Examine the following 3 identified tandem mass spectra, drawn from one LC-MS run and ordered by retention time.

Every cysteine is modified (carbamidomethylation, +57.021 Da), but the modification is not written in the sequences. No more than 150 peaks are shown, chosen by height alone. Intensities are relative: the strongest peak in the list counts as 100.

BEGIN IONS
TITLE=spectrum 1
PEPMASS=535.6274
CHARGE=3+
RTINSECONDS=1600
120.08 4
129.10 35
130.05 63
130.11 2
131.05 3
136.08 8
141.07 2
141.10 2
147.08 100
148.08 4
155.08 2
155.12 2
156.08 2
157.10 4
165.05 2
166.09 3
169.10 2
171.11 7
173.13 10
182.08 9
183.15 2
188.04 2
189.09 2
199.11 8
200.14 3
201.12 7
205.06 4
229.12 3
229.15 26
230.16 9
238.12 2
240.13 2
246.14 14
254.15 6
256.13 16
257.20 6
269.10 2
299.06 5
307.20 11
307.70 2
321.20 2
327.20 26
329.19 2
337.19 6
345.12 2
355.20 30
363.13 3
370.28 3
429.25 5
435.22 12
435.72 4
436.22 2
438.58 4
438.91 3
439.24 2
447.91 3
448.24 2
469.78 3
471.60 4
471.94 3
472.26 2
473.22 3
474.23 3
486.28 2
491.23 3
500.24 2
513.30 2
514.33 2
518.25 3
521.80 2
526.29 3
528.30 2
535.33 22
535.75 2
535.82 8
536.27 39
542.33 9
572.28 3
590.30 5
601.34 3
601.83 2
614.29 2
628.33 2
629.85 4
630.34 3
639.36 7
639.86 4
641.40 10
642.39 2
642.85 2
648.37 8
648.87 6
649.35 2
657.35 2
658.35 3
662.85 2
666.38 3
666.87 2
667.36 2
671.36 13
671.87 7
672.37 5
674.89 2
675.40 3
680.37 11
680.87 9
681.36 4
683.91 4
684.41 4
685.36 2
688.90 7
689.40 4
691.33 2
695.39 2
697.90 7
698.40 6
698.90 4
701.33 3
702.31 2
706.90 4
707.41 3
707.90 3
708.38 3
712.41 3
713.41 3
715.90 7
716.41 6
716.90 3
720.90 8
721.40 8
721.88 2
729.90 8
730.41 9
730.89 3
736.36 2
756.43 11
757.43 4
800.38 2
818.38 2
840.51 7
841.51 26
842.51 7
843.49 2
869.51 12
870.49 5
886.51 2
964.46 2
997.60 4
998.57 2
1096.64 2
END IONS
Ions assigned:
147.08 y1+
246.14 y2+
736.36 y7+
257.20 b2+
129.10 b2++
429.25 b4+
542.33 b5+
641.40 b6+
321.20 b6++
756.43 b7+
869.51 b8+
997.60 b9+
601.34 b11++
629.85 b12++
680.37 b13++
729.90 b14++
130.05 y1-NH3+
229.12 y2-NH3+
672.37 y7-CH4SO+
671.36 b13-H2O++
720.90 b14-H2O++
841.51 a8+
173.13 int TV-CO
201.12 int TV
205.06 int GM(+15.99)
131.05 y1-NH3+ 13C
148.08 y1+ 13C
671.87 b13-H2O++ 13C
680.87 b13++ 13C
721.40 b14-H2O++ 13C
730.41 b14++ 13C
757.43 b7+ 13C
842.51 a8+ 13C
Peptide: KKGDIVDIKGM(+15.99)GTVQ - 99%
Formula: C68H121N19O23S | Precursor neutral mass: 1603.860 Da

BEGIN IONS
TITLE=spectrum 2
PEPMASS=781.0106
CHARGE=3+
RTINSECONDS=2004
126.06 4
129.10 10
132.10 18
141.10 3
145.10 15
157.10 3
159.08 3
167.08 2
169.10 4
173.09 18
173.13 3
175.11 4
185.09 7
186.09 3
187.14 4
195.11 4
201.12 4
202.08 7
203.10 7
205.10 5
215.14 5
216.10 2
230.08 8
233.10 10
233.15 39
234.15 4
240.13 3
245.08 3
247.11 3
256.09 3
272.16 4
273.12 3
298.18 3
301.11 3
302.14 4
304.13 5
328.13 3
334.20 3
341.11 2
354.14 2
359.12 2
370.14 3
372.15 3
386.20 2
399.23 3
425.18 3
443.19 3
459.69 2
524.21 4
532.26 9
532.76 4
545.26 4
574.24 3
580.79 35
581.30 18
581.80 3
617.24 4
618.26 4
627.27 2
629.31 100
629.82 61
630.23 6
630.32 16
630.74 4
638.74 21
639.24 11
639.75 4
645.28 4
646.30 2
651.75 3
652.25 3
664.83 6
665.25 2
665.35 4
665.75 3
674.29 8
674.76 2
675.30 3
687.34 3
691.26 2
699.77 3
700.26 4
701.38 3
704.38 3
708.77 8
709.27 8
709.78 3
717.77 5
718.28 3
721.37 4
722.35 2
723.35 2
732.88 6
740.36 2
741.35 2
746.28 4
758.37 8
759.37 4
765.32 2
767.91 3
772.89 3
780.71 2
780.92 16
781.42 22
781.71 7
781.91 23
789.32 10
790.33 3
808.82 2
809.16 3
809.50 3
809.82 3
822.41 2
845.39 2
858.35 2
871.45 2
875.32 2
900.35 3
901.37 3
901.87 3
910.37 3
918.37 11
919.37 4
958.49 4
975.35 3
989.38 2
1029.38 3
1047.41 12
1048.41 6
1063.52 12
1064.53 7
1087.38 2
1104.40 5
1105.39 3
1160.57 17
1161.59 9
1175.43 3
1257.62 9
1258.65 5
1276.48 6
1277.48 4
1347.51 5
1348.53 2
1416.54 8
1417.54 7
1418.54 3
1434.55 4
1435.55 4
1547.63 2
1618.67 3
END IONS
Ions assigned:
132.10 y1+
233.15 y2+
334.20 y3+
723.35 y7+
173.09 b2+
302.14 b3+
545.26 b5+
789.32 b7+
918.37 b8+
459.69 b8++
1047.41 b9+
524.21 b9++
1276.48 b11+
638.74 b11++
1347.51 b12+
1434.55 b13+
717.77 b13++
1547.63 b14+
1618.67 b15+
910.37 b17++
215.14 y2-H2O+
900.35 b8-H2O+
630.23 b11-NH3++
665.25 b12-H2O++
665.75 b12-NH3++
1416.54 b13-H2O+
708.77 b13-H2O++
765.32 b14-H2O++
858.35 b16-NH3++
901.37 b17-H2O++
145.10 a2+
272.16 int ASL
273.12 int ANS
301.11 int NDA
341.11 int END-H2O
359.12 int END
386.20 int SLAN
234.15 y2+ 13C
630.74 b11-NH3++ 13C
639.24 b11++ 13C
639.75 b11++ 13C2
709.27 b13-H2O++ 13C
709.78 b13-H2O++ 13C2
790.33 b7+ 13C
901.87 b17-H2O++ 13C
919.37 b8+ 13C
1048.41 b9+ 13C
1277.48 b11+ 13C
1417.54 b13-H2O+ 13C
1418.54 b13-H2O+ 13C2
1435.55 b13+ 13C
Peptide: TAEKDEDEENDASLANSSTTTL - 99%
Formula: C92H149N25O46 | Precursor neutral mass: 2340.010 Da

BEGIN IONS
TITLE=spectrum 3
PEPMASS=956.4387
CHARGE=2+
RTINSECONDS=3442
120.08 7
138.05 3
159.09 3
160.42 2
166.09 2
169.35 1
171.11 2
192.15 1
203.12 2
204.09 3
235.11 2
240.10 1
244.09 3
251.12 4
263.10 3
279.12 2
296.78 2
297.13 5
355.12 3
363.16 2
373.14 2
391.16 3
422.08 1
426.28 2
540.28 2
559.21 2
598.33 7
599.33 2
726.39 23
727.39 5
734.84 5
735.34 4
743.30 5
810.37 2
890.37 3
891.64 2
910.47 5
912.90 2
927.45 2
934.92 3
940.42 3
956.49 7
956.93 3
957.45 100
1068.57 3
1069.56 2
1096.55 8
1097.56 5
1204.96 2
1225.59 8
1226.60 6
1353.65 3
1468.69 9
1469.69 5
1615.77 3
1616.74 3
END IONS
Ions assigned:
166.09 y1+
297.13 y2+
559.21 y4+
171.11 b2+
426.28 b4+
598.33 b6+
726.39 b7+
910.47 b9+
1096.55 b10+
1225.59 b11+
1353.65 b12+
1468.69 b13+
734.84 b13++
1615.77 b14+
279.12 y2-H2O+
540.28 b10-NH3++
235.11 int DF-CO
244.09 int DQ
263.10 int DF
355.12 int EQD-H2O
373.14 int EQD
391.16 int QDF
743.30 int PSWEQD
120.08 immonium F
159.09 immonium W
599.33 b6+ 13C
727.39 b7+ 13C
735.34 b13++ 13C
1097.56 b10+ 13C
1469.69 b13+ 13C
Peptide: VAVRGDQPSWEQDFMF - 99%
Formula: C86H122N22O26S | Precursor neutral mass: 1910.863 Da

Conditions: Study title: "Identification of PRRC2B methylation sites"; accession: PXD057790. organism=Homo sapiens. Recorded for this sample: strain: HEK 293T; extract: chymotrypsin digest. The protease used was chymotrypsin. Setup: Q Exactive, HCD.